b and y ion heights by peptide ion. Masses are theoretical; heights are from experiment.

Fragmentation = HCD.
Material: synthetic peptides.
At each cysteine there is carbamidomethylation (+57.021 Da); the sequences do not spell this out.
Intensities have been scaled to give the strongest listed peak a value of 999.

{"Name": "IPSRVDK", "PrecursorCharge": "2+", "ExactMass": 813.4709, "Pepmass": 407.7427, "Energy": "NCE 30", "ms2": [[147.11, 200, "y(1)"], [211.14, 25, "b(2)"], [262.14, 14, "y(2)"], [302.67, 6, "y(5)(2+)"], [351.20, 999, "y(6)(2+)"], [454.28, 5, "b(4)"], [517.31, 9, "y(4)"], [604.34, 200, "y(5)"], [668.37, 50, "b(6)"], [701.39, 772, "y(6)"]]}

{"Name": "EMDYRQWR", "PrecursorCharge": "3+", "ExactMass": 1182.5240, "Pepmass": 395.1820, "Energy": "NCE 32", "ms2": [[175.12, 132, "y(1)"], [261.09, 5, "b(2)"], [323.18, 120, "y(4)(2+)"], [361.20, 62, "y(2)"], [404.71, 999, "y(5)(2+)"], [462.23, 504, "y(6)(2+)"], [489.26, 116, "y(3)"], [527.75, 76, "y(7)(2+)"]]}

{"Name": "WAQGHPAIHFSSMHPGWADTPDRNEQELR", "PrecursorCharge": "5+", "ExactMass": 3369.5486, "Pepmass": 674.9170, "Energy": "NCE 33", "ms2": [[175.12, 314, "y(1)"], [258.12, 115, "b(2)"], [288.20, 406, "y(2)"], [472.75, 234, "y(7)(2+)"], [499.75, 69, "b(9)(2+)"], [545.30, 65, "y(4)"], [562.26, 50, "b(15)(3+)"], [578.79, 98, "y(9)(2+)"], [580.26, 55, "b(5)"], [581.27, 57, "b(16)(3+)"], [595.28, 527, "y(15)(3+)"], [629.31, 999, "y(10)(2+)"], [640.97, 46, "y(16)(3+)"], [643.30, 160, "b(17)(3+)"], [660.32, 43, "b(12)(2+)"], [674.35, 40, "y(5)"], [677.32, 58, "b(6)"], [686.83, 228, "y(11)(2+)"], [713.66, 42, "y(18)(3+)"], [722.34, 289, "y(12)(2+)"], [742.67, 55, "y(19)(3+)"], [748.35, 77, "b(7)"], [788.39, 67, "y(6)"], [791.69, 72, "y(20)(3+)"], [794.37, 45, "b(14)(2+)"], [815.38, 262, "y(13)(2+)"], [837.38, 128, "y(21)(3+)"], [843.90, 483, "y(14)(2+)"], [861.44, 92, "b(8)"], [875.08, 48, "y(22)(3+)"], [892.42, 769, "y(15)(2+)"], [931.11, 137, "y(24)(3+)"], [960.95, 78, "y(16)(2+)"], [1113.50, 84, "y(19)(2+)"], [1187.04, 63, "y(20)(2+)"], [1255.57, 45, "y(21)(2+)"]]}

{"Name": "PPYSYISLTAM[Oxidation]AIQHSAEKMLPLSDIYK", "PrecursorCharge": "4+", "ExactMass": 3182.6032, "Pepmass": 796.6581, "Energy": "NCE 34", "ms2": [[147.11, 285, "y(1)"], [195.11, 65, "b(2)"], [310.18, 184, "y(2)"], [418.23, 338, "y(7)(2+)"], [423.26, 140, "y(3)"], [474.77, 49, "y(8)(2+)"], [538.29, 234, "y(4)"], [608.27, 196, "b(5)"], [625.32, 187, "y(5)"], [721.36, 208, "b(6)"], [738.40, 170, "y(6)"], [783.73, 61, "b(21)(3+)"], [808.39, 242, "b(7)"], [816.43, 84, "y(14)(2+)"], [835.46, 999, "y(7)"], [880.46, 119, "y(15)(2+)"], [921.47, 179, "b(8)"], [924.45, 83, "b(17)(2+)"], [948.54, 190, "y(8)"], [972.52, 162, "y(17)(2+)"], [988.97, 118, "b(18)(2+)"], [1022.52, 84, "b(9)"], [1046.03, 188, "y(18)(2+)"], [1053.02, 92, "b(19)(2+)"], [1079.58, 122, "y(9)"], [1081.55, 119, "y(19)(2+)"], [1093.56, 111, "b(10)"]]}

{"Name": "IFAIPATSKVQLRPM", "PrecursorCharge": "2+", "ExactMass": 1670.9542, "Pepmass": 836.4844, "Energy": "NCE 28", "ms2": [[247.11, 25, "y(2)"], [261.16, 384, "b(2)"], [332.20, 993, "b(3)"], [403.21, 26, "y(3)"], [445.28, 59, "b(4)"], [516.30, 17, "y(4)"], [530.30, 20, "y(9)(2+)"], [542.33, 8, "b(5)"], [565.82, 12, "y(10)(2+)"], [614.35, 533, "y(11)(2+)"], [644.35, 40, "y(5)"], [670.89, 61, "y(12)(2+)"], [706.41, 35, "y(13)(2+)"], [713.43, 18, "b(13)(2+)"], [743.42, 54, "y(6)"], [779.94, 31, "y(14)(2+)"], [871.52, 28, "y(7)"], [958.55, 42, "y(8)"], [1059.60, 50, "y(9)"], [1130.64, 55, "y(10)"], [1227.69, 999, "y(11)"], [1340.77, 15, "y(12)"], [1411.81, 42, "y(13)"]]}

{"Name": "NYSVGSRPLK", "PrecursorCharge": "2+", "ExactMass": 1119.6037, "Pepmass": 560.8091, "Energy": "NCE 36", "ms2": [[147.11, 44, "y(1)"], [260.20, 12, "y(2)"], [278.11, 304, "b(2)"], [329.21, 7, "y(6)(2+)"], [357.25, 66, "y(3)"], [365.15, 83, "b(3)"], [378.74, 32, "y(7)(2+)"], [422.26, 45, "y(8)(2+)"], [487.76, 2, "b(9)(2+)"], [503.79, 35, "y(9)(2+)"], [513.35, 25, "y(4)"], [600.38, 66, "y(5)"], [657.40, 634, "y(6)"], [756.47, 381, "y(7)"], [764.37, 17, "b(7)"], [843.50, 999, "y(8)"], [974.51, 12, "b(9)"], [1006.57, 25, "y(9)"]]}

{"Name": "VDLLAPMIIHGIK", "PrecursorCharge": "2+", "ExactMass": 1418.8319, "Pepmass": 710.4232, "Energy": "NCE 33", "ms2": [[147.11, 57, "y(1)"], [215.10, 141, "b(2)"], [260.20, 11, "y(2)"], [317.22, 54, "y(3)"], [328.19, 491, "b(3)"], [441.27, 77, "b(4)"], [454.28, 203, "y(4)"], [454.77, 178, "y(8)(2+)"], [490.29, 64, "y(9)(2+)"], [512.31, 43, "b(5)"], [546.83, 12, "y(10)(2+)"], [567.36, 95, "y(5)"], [660.89, 7, "y(12)(2+)"], [680.45, 48, "y(6)"], [740.40, 7, "b(7)"], [811.49, 56, "y(7)"], [908.54, 999, "y(8)"], [979.58, 440, "y(9)"], [1092.66, 135, "y(10)"], [1205.74, 24, "y(11)"], [1320.77, 12, "y(12)"]]}

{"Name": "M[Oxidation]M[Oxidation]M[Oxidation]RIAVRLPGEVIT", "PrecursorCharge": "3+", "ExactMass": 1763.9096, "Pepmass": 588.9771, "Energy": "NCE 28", "ms2": [[120.07, 279, "y(1)"], [233.15, 155, "y(2)"], [295.08, 1, "b(2)"], [299.61, 2, "b(4)(2+)"], [332.22, 1, "y(3)"], [356.15, 4, "b(5)(2+)"], [391.67, 6, "b(6)(2+)"], [519.26, 6, "b(8)(2+)"], [575.80, 10, "b(9)(2+)"], [615.33, 2, "y(6)"], [652.84, 9, "b(11)(2+)"], [717.36, 641, "b(12)(2+)"], [728.42, 2, "y(7)"], [766.89, 999, "b(13)(2+)"], [809.44, 66, "y(14)(2+)"], [823.43, 253, "b(14)(2+)"], [983.59, 1, "y(9)"], [1054.63, 1, "y(10)"]]}

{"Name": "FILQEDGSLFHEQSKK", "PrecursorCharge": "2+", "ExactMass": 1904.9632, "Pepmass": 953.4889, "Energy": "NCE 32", "ms2": [[147.11, 301, "y(1)"], [261.16, 999, "b(2)"], [619.34, 277, "y(5)"], [756.40, 355, "y(6)"], [766.87, 229, "y(13)(2+)"], [823.41, 700, "y(14)(2+)"], [903.47, 275, "y(7)"], [1016.55, 249, "y(8)"], [1160.61, 522, "y(10)"], [1275.63, 591, "y(11)"], [1404.68, 652, "y(12)"], [1532.73, 294, "y(13)"]]}

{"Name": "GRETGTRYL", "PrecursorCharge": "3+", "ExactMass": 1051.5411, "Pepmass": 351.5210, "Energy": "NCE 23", "ms2": [[132.10, 461, "y(1)"], [214.13, 500, "b(2)"], [222.61, 62, "b(4)(2+)"], [251.12, 68, "b(5)(2+)"], [276.66, 62, "y(4)(2+)"], [295.17, 150, "y(2)"], [343.17, 574, "b(3)"], [379.70, 544, "b(7)(2+)"], [444.22, 295, "b(4)"], [451.27, 634, "y(3)"], [461.23, 570, "b(8)(2+)"], [501.24, 248, "b(5)"], [552.31, 929, "y(4)"], [609.34, 999, "y(5)"]]}

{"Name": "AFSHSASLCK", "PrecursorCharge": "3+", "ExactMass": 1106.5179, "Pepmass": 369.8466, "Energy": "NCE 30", "ms2": [[147.11, 278, "y(1)"], [219.11, 60, "b(2)"], [307.14, 772, "y(2)"], [401.70, 602, "y(7)(2+)"], [420.23, 135, "y(3)"], [445.21, 475, "y(8)(2+)"], [507.26, 219, "y(4)"], [518.75, 196, "y(9)(2+)"], [530.24, 47, "b(5)"], [578.30, 313, "y(5)"], [665.33, 999, "y(6)"], [802.39, 99, "y(7)"], [889.42, 31, "y(8)"]]}

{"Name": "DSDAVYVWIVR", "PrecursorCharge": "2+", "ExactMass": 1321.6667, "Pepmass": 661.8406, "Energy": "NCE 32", "ms2": [[175.12, 69, "y(1)"], [203.07, 85, "b(2)"], [274.19, 43, "y(2)"], [318.09, 335, "b(3)"], [387.27, 53, "y(3)"], [389.13, 321, "b(4)"], [488.20, 63, "b(5)"], [573.35, 219, "y(4)"], [651.26, 25, "b(6)"], [672.42, 235, "y(5)"], [750.33, 4, "b(7)"], [835.48, 999, "y(6)"], [934.55, 339, "y(7)"], [1005.59, 139, "y(8)"], [1120.61, 79, "y(9)"]]}